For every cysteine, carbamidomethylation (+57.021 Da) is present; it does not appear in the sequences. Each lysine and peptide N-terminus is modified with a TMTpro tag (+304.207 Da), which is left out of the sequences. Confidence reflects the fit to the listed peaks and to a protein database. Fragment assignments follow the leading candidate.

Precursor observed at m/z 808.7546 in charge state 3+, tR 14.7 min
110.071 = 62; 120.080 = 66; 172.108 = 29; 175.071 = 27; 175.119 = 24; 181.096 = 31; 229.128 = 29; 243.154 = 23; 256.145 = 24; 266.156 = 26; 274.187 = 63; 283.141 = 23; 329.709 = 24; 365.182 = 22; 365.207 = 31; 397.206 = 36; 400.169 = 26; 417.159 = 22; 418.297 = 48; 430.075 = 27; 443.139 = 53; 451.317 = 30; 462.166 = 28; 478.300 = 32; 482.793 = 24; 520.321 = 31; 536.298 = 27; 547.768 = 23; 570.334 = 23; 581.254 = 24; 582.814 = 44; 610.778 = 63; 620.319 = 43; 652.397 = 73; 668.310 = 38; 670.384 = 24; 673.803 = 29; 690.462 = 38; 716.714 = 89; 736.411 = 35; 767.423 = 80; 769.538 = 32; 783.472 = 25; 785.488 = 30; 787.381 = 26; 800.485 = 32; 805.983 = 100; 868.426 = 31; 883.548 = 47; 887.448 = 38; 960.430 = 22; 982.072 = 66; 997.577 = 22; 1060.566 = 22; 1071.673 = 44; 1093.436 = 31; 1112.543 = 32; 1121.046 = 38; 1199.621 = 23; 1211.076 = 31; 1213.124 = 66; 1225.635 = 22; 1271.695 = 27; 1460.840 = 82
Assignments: y1 +R 175.12 | y2 +V 274.19 | y6 670.38 | y7 +I 783.47 | y9 +DV 997.58 | y11 +SD 1199.62 | b1 +I 418.30 | b3 +SF 652.40 | b4 +D 767.42 | b7 +TED 1112.54 | b8 +L 1225.64 | int. PLAD 397.21 | int. SDDV 417.16 | F immonium 120.08
Peptide matches:
* ISFDTEDLSDDVIPLADVR [99%]
Mods: only the fixed ones | Elemental formula: C100[13C]7H171N23[15N]2O38 | Monoisotopic mass: 2423.2392 Da | Explained intensity: 23% | Bonds covered: 10 of 18 | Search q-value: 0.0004 | Protein: Low-density lipoprotein receptor-related protein 4 (LRP4, O75096) | Stretches of unproven order: S2-F3, T5-D7, S9-D10, D11-V12, P14-D17

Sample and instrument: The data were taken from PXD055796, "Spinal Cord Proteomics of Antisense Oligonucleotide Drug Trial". Source organism: Homo sapiens. Sample details: run type: fraction series; material: spinal cord tissue; extract: high-pH reversed-phase peptide fraction; fraction: 57. Digest: trypsin. Instrument: Orbitrap Astral; fragmentation: HCD.